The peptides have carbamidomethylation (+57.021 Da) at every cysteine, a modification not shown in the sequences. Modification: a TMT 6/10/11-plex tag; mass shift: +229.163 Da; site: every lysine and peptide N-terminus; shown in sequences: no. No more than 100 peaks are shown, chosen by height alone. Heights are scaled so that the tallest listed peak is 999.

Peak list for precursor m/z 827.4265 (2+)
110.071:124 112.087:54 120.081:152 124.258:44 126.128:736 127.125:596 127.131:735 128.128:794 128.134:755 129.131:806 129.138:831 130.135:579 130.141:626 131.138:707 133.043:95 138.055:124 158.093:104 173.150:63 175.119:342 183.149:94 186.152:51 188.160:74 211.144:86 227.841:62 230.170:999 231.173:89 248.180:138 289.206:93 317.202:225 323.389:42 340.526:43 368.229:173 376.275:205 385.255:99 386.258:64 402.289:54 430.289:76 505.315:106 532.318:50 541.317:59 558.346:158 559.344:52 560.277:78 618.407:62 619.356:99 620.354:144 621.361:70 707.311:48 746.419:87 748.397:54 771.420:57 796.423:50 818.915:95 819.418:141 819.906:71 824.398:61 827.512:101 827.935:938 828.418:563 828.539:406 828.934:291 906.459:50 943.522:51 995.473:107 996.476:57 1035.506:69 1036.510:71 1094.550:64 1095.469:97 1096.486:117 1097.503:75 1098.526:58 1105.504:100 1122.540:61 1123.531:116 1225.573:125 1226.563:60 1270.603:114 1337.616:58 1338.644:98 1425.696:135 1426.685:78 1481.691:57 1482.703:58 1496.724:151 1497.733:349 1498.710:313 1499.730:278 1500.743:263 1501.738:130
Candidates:
1. SIQTSCESFPLR (0.99)
Mods: only the fixed ones | Molecular formula: C68[13C]4H117N18[15N]O23S | Theoretical neutral mass: 1652.8395 Da | Precursor error: -0.6 ppm | Intensity explained: 61% | Bond coverage: 10 of 11 | Source protein: Protein eyes shut homolog (EYS, Q5T1H1) | Residues: 369-380 | Organism: Homo sapiens | Order not fixed by the main ion series: P10-L11
Marked peaks:
175.12: y1
385.26: y3
532.32: y4
619.36: y5
748.40: y6
995.47: y8
317.20: b1
430.29: b2
558.35: b3
746.42: b5
906.46: b6
1035.51: b7
1122.54: b8
158.09: y1-NH3
368.23: y3-NH3
541.32: b3-NH3
1105.50: b8-NH3
289.21: a1
402.29: a2
818.92: p-NH3^2
112.09: immonium R-NH3
120.08: immonium F
133.04: immonium C(cam)
230.17: intact tag
126.13: reporter ion
127.13: reporter ion
127.13: reporter ion
128.13: reporter ion
128.13: reporter ion
129.13: reporter ion
129.14: reporter ion
130.14: reporter ion
130.14: reporter ion
131.14: reporter ion
231.17: intact tag M+1
819.42: p-NH3^2 M+1
996.48: y8 M+1
1036.51: b7 M+1

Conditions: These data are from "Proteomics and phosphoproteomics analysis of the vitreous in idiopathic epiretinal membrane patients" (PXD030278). The sample derives from Homo sapiens. Vitreous lysed with protease and phosphatase inhibitors, acetone-precipitated, trypsin-digested, TMT-labelled, high-pH RP fractionated into 9 fractions, IMAC phosphopeptide enrichment; nanoLC-MS/MS on Orbitrap Exploris 480 with FAIMS, DDA HCD. Sample conditions: material: vitreous humor. Cleavage enzyme: trypsin. Spectra were acquired by HCD fragmentation; the instrument was Orbitrap Exploris 480.